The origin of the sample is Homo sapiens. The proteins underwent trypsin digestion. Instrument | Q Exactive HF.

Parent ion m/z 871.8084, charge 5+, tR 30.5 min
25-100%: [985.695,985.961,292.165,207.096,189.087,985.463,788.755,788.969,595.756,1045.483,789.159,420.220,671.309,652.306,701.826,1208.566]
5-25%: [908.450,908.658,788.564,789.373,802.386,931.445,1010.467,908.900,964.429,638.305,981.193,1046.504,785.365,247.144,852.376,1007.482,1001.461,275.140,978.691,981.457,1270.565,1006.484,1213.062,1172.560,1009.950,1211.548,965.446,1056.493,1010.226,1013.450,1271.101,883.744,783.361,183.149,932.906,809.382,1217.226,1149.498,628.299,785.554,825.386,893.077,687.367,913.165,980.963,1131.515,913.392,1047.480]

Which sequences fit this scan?
YKQESSESHNIVITEHEVAQDDHLTQQYNEDRNPIST
Estimated confidence: high

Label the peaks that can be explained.
| m/z | ion |
|---|---|
| 207.096 | y2 |
| 687.367 | y6 |
| 931.445 | y8 |
| 1045.483 | y9 |
| 1208.566 | y10 |
| 783.361 | y13^2 |
| 908.450 | y15^2 |
| 1172.560 | y20^2 |
| 1211.548 | y31^3 |
| 292.165 | b2 |
| 420.220 | b3 |
| 275.140 | b4^2 |
| 852.376 | b7 |
| 595.756 | b10^2 |
| 652.306 | b11^2 |
| 701.826 | b12^2 |
| 628.299 | b16^3 |
| 1006.484 | b17^2 |
| 671.309 | b17^3 |
| 1213.062 | b21^2 |
| 1270.565 | b22^2 |
| 893.077 | b23^3 |
| 189.087 | y2-H2O |
| 785.365 | y7-NH3 |
| 1047.480 | b18-NH3^2 |

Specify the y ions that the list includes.
y2, y6, y8, y9, y10, y13, y15, y20 and y31.

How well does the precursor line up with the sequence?
Expected m/z 871.8075; deviation +1.1 ppm.

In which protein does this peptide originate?
Semenogelin-2 (SEMG2, Q02383), residues 546 to 582.